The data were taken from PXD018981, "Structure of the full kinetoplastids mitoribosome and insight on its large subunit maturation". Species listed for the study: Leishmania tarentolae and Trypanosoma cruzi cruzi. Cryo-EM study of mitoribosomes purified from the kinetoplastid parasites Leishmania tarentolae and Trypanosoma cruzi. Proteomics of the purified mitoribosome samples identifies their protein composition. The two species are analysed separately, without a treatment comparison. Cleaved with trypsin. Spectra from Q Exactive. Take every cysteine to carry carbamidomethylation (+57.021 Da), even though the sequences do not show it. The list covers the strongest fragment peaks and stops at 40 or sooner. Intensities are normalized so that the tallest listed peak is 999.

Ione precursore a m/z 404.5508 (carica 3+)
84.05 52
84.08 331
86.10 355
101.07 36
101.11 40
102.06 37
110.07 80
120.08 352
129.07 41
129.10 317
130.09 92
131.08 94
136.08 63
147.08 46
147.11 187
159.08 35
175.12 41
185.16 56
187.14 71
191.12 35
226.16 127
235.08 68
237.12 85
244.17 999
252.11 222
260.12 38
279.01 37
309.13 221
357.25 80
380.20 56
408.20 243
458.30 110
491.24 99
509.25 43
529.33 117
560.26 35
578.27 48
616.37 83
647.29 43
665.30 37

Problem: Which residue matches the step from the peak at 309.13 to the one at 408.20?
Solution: The residue matching the gap of 99.07 is valine (V), residue mass 99.07.

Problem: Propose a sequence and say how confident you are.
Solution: NHGVTSSATIPK
Probability: 0.99

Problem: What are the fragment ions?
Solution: 244.17 -> y(2), 86.10 -> imm L/I, 84.08 -> imm K-17, 129.10 -> y(1)-18, 408.20 -> b(4), 252.11 -> b(2), 309.13 -> b(3), 147.11 -> y(1), 226.16 -> y(2)-18, 529.33 -> y(5), 458.30 -> y(4), 491.24 -> b(5)-18, 131.08 -> int(SA-28), 130.09 -> y(1)-17, 616.37 -> y(6), 357.25 -> y(3), 110.07 -> imm H, 235.08 -> b(2)-17, 380.20 -> a(4), 578.27 -> b(6)-18, 509.25 -> b(5), 101.11 -> imm K, 260.12 -> int(SAT), 665.30 -> b(7)-18, 159.08 -> int(SA)